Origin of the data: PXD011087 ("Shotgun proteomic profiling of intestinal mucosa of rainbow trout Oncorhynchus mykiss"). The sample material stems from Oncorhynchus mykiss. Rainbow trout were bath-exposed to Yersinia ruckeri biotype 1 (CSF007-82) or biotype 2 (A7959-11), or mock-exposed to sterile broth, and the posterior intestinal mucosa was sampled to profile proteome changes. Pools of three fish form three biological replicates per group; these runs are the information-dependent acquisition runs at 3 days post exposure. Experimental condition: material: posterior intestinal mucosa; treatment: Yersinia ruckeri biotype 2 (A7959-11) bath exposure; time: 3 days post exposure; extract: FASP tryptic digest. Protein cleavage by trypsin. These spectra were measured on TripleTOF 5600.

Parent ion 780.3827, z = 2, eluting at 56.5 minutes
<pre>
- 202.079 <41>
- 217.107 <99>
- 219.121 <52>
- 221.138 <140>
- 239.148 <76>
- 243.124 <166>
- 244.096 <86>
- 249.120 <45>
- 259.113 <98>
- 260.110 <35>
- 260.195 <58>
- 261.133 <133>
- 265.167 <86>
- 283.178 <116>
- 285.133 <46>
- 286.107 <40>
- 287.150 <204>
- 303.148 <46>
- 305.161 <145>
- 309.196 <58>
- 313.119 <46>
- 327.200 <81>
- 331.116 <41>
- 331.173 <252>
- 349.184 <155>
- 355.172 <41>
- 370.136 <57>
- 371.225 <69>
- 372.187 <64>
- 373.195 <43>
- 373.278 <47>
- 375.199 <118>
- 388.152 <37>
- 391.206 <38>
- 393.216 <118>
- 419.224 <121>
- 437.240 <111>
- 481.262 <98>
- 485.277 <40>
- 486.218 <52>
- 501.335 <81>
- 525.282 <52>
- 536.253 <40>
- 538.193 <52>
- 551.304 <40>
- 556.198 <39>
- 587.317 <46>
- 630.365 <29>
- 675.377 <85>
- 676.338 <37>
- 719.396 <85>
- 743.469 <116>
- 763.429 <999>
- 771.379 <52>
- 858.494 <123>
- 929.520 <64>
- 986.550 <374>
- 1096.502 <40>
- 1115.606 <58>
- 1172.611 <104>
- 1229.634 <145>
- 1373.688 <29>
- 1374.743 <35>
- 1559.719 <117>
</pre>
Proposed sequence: GEGSGGEGADLEQLIK
Posterior probability: 99%
Other possibilities: none
Calculated mass: 1558.7475 Da; Precursor mass error: +2.2 ppm; Bonds covered: 12 of 15; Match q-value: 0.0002; Neutral mass: 1558.751 Da
Assigned peaks: y9 (986.550); y12 (1229.634); y7 (858.494); y6 (743.469); y11 (1172.611); b3 (244.096); y4 (501.335); y8 (929.520); y10 (1115.606); y2 (260.195); b5-18 (370.136); internal DLEQ (486.218); p-18^2 (771.379); y3 (373.278); b4-18 (313.119); b7-18 (556.198); b5 (388.152); y14 (1373.688)